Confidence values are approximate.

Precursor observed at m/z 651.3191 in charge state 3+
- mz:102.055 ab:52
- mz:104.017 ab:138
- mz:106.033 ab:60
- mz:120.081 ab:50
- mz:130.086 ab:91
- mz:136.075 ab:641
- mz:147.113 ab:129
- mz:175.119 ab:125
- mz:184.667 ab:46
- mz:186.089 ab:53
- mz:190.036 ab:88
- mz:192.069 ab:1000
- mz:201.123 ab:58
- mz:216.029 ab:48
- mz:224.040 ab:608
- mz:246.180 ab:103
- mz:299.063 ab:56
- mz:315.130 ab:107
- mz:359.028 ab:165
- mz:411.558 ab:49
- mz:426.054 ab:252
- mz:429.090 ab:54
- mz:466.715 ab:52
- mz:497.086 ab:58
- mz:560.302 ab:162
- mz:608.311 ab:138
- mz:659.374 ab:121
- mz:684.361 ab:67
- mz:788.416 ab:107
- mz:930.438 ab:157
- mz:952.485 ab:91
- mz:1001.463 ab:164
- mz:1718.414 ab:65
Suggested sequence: ELRGVEMDAYEVGQEVK (confidence 0.99)
Molecular formula: C83H134N22O30S; Precursor error: -0.1 ppm; Matched intensity: 37%; Cleavages seen: 8 of 16; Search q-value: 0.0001; Protein's organism: Bacillus subtilis
Annotation:
mz,ion
136.075,immonium Y
1001.463,b9
560.302,y5
930.438,b8
147.113,y1
659.374,y6
788.416,y7
315.130,internal GQE
246.180,y2
130.086,y1-NH3
684.361,b6
102.055,a1

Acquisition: The origin of the sample is Bacillus subtilis subsp. subtilis str. 168. Conditions of this sample: strain: 168. Digestion enzyme: trypsin. Instrument of acquisition: Q Exactive.